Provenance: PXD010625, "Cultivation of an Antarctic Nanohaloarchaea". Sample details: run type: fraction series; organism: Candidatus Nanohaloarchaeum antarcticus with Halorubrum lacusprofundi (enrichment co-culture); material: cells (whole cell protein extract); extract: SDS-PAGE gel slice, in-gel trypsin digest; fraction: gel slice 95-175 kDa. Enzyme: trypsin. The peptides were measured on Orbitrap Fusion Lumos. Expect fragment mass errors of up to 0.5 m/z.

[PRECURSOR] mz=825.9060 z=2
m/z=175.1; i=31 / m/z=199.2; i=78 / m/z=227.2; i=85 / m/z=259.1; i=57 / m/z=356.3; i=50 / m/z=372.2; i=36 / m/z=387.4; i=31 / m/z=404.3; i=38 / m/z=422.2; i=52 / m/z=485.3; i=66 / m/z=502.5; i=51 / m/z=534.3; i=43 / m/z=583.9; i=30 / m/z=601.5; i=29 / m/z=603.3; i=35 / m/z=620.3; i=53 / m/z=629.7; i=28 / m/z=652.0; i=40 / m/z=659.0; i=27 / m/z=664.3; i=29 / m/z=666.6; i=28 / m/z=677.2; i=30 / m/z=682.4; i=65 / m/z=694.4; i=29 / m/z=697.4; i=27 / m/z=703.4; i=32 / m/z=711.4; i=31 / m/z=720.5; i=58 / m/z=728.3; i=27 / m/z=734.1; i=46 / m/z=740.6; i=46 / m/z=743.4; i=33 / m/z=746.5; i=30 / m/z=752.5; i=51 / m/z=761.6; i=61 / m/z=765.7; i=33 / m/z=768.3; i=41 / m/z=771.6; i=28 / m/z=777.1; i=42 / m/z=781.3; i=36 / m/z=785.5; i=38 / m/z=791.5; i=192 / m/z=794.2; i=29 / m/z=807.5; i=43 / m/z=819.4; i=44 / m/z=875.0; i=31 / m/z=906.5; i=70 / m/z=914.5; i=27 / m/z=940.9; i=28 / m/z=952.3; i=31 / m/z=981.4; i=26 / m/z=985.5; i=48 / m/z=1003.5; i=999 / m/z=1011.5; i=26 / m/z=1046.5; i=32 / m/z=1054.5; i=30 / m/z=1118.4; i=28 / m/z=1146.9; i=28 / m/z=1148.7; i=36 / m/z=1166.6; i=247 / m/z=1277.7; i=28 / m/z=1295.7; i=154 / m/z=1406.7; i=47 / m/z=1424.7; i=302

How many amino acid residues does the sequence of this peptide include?
A total of 14 residues.

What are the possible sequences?
LIEEYPDASVMLDR
How sure: confident, 99%

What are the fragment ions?
1003.5 -> y9+, 1424.7 -> y12+, 1166.6 -> y10+, 791.5 -> y7+, 1295.7 -> y11+, 227.2 -> b2+, 199.2 -> a2+, 906.5 -> y8+, 485.3 -> b4+, 720.5 -> y6+, 356.3 -> b3+, 985.5 -> y9-H2O+, 1406.7 -> y12-H2O+, 534.3 -> y4+, 703.4 -> y6-NH3+, 175.1 -> y1+, 583.9 -> y10++, 1277.7 -> y11-H2O+

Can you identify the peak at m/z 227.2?
m/z 227.2 is labelled b2+, which refers to the first 2 residues (LI), charge 1+.

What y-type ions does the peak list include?
y1, y4, y6, y7, y8, y9, y10, y11 and y12.